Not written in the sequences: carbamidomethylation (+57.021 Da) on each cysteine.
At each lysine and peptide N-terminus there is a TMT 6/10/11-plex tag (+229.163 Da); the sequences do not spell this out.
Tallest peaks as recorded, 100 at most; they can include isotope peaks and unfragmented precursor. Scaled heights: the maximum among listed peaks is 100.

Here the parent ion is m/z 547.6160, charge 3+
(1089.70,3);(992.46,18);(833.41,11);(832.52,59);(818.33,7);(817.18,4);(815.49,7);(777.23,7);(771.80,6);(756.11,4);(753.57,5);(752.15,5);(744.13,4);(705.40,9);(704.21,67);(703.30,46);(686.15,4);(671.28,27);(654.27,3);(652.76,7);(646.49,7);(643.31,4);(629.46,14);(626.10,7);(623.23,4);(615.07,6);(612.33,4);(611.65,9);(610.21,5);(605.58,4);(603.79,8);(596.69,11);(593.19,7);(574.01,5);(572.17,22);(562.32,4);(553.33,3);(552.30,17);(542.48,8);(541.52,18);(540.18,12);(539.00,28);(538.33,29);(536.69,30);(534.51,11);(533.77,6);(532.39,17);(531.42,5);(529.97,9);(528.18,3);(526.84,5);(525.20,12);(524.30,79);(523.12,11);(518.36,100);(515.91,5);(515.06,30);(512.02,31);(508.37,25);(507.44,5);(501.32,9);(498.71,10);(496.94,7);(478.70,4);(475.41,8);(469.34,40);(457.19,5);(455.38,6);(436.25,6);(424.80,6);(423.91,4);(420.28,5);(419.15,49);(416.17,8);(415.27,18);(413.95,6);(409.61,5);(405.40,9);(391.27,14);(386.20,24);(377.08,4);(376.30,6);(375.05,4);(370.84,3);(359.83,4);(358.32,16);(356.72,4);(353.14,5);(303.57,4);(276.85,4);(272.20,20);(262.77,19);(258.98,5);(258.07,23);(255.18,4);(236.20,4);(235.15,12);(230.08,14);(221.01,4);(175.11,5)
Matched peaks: 175.11 y(1) +R | 272.20 y(2) +P | 419.15 y(3) +F | 518.36 y(4) +V | 704.21 y(5) +W | 832.52 y(6) +Q | 992.46 y(7) +C | 496.94 y(7)++ | 358.32 b(1) +Q | 415.27 b(2) +G | 552.30 b(3) +H | 405.40 b(5)++ +PC | 469.34 b(6)++ +Q | 562.32 b(7)++ +W | 255.18 y(2)-NH3 | 501.32 y(4)-NH3 | 524.30 a(3) | 420.28 y(3) isotope | 705.40 y(5) isotope | 833.41 y(6) isotope
What it could be:
#1 QGHPCQWVFPR - confident, 99%
Modified residues: only the fixed ones
Monoisotopic mass: 1639.8245 Da
Precursor mass error: +1.0 ppm
Explained intensity: 41%
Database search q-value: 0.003
From protein: E3 ubiquitin-protein ligase RNF213 (Rnf213, E9Q555)
Location: 4247-4257
Taxon: Mus musculus
Order not shown by the fragments: none

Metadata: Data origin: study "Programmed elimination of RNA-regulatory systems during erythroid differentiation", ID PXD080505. Species in the dataset: Homo sapiens and Mus musculus. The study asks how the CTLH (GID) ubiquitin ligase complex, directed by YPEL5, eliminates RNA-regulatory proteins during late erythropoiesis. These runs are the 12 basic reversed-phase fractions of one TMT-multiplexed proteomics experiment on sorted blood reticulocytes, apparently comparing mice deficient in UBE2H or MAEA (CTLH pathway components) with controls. The sample: material: sorted blood reticulocytes; method: TMT multiplexed, SPS-MS3 with FAIMS; fraction: BPRP fraction 10. The digestion used trypsin. The spectra were recorded with CID fragmentation. Low-resolution MS/MS; allow 0.5 m/z on fragment masses.